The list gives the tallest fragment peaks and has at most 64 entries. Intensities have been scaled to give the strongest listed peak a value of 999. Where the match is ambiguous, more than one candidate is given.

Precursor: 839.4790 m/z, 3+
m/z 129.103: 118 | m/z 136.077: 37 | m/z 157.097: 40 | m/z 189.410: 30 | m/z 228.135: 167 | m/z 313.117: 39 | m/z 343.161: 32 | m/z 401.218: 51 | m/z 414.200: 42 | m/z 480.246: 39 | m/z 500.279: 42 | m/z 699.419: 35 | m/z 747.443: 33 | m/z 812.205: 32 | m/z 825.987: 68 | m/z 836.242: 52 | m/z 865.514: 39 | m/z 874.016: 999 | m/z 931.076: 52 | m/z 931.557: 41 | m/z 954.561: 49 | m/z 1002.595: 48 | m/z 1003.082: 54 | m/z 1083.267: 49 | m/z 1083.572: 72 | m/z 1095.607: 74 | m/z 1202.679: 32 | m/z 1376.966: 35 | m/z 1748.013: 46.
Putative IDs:
- GVAVDAGSLPPGVESLLALAAKVPER [probable]
Error: +5.6 ppm
Intensity explained: 71%
Backbone bonds with an ion: 9 of 25
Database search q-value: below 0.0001
Protein: ABC transporter permease (C3Y92_05450, A0A4P6HJF0)
Labelled peaks: 129.103 (a2+); 157.097 (b2+); 228.135 (b3+); 343.161 (internal-VDAG); 401.218 (y3+); 480.246 (internal-PPGVE); 500.279 (y4+); 699.419 (y6+); 865.514 (y8-H2O+); 874.016 (y17++); 954.561 (y9+); 1002.595 (y20++); 1095.607 (y22++)

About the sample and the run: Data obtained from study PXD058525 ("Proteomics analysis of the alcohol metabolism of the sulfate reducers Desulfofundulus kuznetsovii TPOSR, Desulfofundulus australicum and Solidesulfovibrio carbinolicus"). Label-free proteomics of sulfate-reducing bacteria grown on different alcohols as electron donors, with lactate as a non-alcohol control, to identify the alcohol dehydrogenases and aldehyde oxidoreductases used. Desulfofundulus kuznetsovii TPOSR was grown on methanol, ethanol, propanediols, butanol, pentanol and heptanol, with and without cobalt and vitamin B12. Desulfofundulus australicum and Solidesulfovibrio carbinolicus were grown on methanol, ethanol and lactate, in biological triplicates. The sample: material: cells; genotype: wild type; treatment: electron donor: ethanol; dose: 20 mM; medium: sulfate basal medium with cobalt and vitamin B12; time: mid-exponential phase. The protein sample was treated with trypsin for digestion. The spectra come from Orbitrap Exploris 480, and fragmentation was by HCD.